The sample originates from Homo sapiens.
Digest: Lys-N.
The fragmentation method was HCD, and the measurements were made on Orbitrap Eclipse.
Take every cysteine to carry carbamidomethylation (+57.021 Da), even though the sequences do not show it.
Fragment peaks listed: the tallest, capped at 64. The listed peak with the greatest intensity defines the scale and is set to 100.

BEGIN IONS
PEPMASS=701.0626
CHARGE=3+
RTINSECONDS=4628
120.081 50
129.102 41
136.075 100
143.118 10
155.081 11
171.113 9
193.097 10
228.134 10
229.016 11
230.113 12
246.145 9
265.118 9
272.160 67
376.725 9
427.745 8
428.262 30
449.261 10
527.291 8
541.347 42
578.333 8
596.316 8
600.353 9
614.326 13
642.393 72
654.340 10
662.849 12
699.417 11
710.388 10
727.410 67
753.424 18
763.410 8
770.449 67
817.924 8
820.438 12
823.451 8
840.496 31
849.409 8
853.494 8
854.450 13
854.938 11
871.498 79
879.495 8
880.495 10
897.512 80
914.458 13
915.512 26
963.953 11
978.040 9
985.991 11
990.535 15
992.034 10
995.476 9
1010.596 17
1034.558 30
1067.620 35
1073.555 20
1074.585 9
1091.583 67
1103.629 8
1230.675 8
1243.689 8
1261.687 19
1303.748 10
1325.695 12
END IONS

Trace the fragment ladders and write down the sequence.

With m/z 701.0626 and charge 3+, the precursor has a neutral mass of 2100.166 Da.

y series (read from the C-terminus; start 19.018, water plus a proton):
y? 272.160: +253.142 = tentatively P + R, order unknown
y? 428.262: +156.102 = R
y? 541.347: +113.085 = L/I
y? 642.393: +101.046 = T
y? 770.449: +128.056 = Q
y? 871.498: +101.049 = T
y? 1034.558: +163.060 = Y
y? 1091.583: +57.025 = G
y? 1261.687: +170.104 = tentatively A + V, or G + L/I, order unknown
Gap from the last y ion to MH+: 839.49 = an open gap

Stepping through the b ions from the N-terminus, beginning from a proton (1.007):
b? 527.291: +526.284 = an open gap
b? 614.326: +87.035 = S
b? 727.410: +113.084 = L/I
b? 840.496: +113.086 = L/I
b? 897.512: +57.016 = G
b? 1010.596: +113.084 = L/I
b? 1067.620: +57.024 = G
b? 1230.675: +163.055 = Y

From these steps alone: <526.284>SLLGLGYTQTLR<253.142>. Mass does not tell L from I, so L stands for either.

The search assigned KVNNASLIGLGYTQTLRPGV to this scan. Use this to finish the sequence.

KVNNA weighs 526.286, for the gap of 526.284.
PGV weighs 253.143, for the gap of 253.142.
Total: 2100.169 Da calculated, 2100.166 Da from the precursor.

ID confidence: secure, 99%
Ions assigned: 272.160 y_3+; 428.262 y_4+; 541.347 y_5+; 642.393 y_6+; 770.449 y_7+; 871.498 y_8+; 1034.558 y_9+; 1091.583 y_10+; 1261.687 y_12+; 880.495 y_17++; 527.291 b_5+; 614.326 b_6+; 727.410 b_7+; 840.496 b_8+; 897.512 b_9+; 449.261 b_9++; 1010.596 b_10+; 1067.620 b_11+; 1230.675 b_12+; 915.512 b_17++; 753.424 y_7-NH3+; 376.725 y_7-H2O++; 853.494 y_8-H2O+; 427.745 y_8-NH3++; 1243.689 y_12-H2O+; 978.040 y_19-H2O++; 596.316 b_6-H2O+; 710.388 b_7-NH3+; 879.495 b_9-H2O+; 699.417 a_7+; 143.118 internal IG-CO; 155.081 internal PG; 171.113 internal IG; 228.134 internal GLG; 230.113 internal TQ; 265.118 internal YT; 136.075 immonium Y